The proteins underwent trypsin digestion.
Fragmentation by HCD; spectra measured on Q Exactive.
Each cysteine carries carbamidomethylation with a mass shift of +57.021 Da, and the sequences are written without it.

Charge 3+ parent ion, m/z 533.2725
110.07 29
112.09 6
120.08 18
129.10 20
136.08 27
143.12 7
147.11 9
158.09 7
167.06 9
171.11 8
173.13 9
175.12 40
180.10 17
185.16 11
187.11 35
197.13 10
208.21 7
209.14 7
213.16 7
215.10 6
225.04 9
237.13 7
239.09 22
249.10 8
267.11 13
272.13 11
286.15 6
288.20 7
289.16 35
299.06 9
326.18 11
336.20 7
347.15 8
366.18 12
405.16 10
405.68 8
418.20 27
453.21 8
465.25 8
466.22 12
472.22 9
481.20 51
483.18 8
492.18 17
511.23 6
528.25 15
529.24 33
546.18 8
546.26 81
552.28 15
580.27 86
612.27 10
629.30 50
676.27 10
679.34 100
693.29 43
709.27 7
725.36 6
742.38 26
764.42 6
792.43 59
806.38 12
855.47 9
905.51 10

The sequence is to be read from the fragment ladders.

The precursor ion at m/z 533.2725 carries charge 3+, so its neutral mass is 1596.796 Da.

The y series goes from the C-terminus, and its starting value is water plus a proton (19.018):
y1 175.12: +156.10 = R
y2 289.16: +114.04 = N
y3 418.20: +129.04 = E
y4 546.26: +128.06 = Q
y5 693.29: +147.03 = M(+15.99)
y6 806.38: +113.09 = L/I
Between the last y ion and the whole peptide (MH+): 791.42 = an unresolved gap

We read the b series from the N-terminus, starting from a proton (1.007):
b2 215.10: +214.09 = possibly D + V (order not shown)
b4 481.20: +266.10 = possibly E + H (order not shown)
b5 580.27: +99.07 = V
b6 679.34: +99.07 = V
b7 792.43: +113.09 = L/I
b8 905.51: +113.08 = L/I

That gives (214.09 Da)(266.10 Da)VVLLM[Oxidation]QENR; these steps do not settle the rest. L stands for leucine or isoleucine, which have the same mass.

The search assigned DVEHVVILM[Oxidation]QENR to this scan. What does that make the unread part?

214.09: DV, 214.095 by calculation
266.10: EH, 266.102 by calculation
Its calculated mass is 1596.793 Da, and the precursor gives 1596.796.

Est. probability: 99%
Explained peaks:
175.12 → y1
289.16 → y2
418.20 → y3
546.26 → y4
693.29 → y5
347.15 → y5^2
806.38 → y6
215.10 → b2
481.20 → b4
580.27 → b5
679.34 → b6
792.43 → b7
905.51 → b8
158.09 → y1-NH3
272.13 → y2-NH3
528.25 → y4-H2O
529.24 → y4-NH3
629.30 → y5-CH4SO
676.27 → y5-NH3
742.38 → y6-CH4SO
855.47 → y7-CH4SO
187.11 → a2
453.21 → a4
552.28 → a5
764.42 → a7
185.16 → int VI-CO
209.14 → int HV-CO
213.16 → int VI
237.13 → int HV
249.10 → int EH-H2O
267.11 → int EH
336.20 → int HVV
366.18 → int VEH
465.25 → int VEHV
110.07 → imm. H
112.09 → imm. R-NH3